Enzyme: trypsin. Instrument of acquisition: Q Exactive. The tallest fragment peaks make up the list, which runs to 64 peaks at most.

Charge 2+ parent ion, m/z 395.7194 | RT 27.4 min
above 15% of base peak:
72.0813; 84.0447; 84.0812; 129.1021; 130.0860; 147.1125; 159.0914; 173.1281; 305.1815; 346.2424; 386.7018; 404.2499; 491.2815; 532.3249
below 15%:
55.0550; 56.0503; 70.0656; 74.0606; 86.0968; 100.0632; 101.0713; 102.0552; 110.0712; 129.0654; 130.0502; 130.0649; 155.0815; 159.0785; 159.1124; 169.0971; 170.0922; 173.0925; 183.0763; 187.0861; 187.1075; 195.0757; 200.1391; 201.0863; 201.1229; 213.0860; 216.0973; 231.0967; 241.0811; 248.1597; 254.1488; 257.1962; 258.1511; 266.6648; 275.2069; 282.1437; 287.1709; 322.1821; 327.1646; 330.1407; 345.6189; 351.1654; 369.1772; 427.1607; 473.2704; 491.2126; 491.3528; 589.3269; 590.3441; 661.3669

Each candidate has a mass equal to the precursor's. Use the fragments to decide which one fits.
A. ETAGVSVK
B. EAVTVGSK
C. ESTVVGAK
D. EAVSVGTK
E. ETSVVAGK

Candidate D, EAVSVGTK. How many b and y ions match? 2 for A, 4 for B, 1 for C, 7 for D and 2 for E.

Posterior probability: 0.99
What each peak is:
72.0813  Imm-V
74.0606  Imm-T
84.0447  Imm-E-H2O
84.0812  Imm-K-NH3
102.0552  a(1)
129.1021  y(1)-H2O
130.0860  y(1)-NH3
147.1125  y(1)
159.1124  internal VS-CO
169.0971  internal VS-H2O
173.0925  a(2)
183.0763  b(2)-H2O
187.1075  internal VS
201.0863  b(2)
248.1597  y(2)
282.1437  b(3)-H2O
287.1709  y(3)-H2O
305.1815  y(3)
369.1772  b(4)-H2O
404.2499  y(4)
473.2704  y(5)-H2O
491.2815  y(5)
590.3441  y(6)